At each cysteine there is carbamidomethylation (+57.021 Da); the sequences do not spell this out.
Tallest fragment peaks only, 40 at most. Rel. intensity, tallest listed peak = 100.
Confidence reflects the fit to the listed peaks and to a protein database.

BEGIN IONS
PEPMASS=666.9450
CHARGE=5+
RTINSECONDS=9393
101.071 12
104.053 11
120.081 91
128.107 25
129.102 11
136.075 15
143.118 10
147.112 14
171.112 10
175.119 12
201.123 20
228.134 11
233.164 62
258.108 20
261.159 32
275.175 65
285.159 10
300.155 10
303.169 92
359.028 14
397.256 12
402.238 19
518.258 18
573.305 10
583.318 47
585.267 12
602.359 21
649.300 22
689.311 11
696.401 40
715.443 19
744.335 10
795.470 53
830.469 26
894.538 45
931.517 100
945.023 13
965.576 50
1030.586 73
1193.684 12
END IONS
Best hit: FLAADMVQTANSGHPGAPMGLADIAVVLGEHLK (fairly high, 90%)
Chemical formula: C147H236N40O44S2 | Mass error: -0.4 ppm | Share of listed intensity explained: 52% | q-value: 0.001 | Order not shown by the fragments: F1-L2, A3-D5, V7-A22, D23-I24, G29-E30, H31-L32
Fragment ions:
- imm(F), 120.081
- a2, 233.164
- y7, 795.470
- y9, 965.576
- y5, 583.318
- y8, 894.538
- y6, 696.401
- b2, 261.159
- b6, 649.300
- AAD internal, 258.108
- b5, 518.258
- y1, 147.112
- y11, 1193.684
- imm(Q), 101.071
- y3, 397.256
- PMGLAD internal, 585.267
- VQ internal, 228.134
- y1-H2O, 129.102
- imm(M), 104.053
- LAD internal, 300.155
- GL-CO internal, 143.118
- GL internal, 171.112

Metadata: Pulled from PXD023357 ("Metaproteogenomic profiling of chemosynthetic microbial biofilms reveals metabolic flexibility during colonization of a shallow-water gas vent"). The peptides result from digestion with trypsin.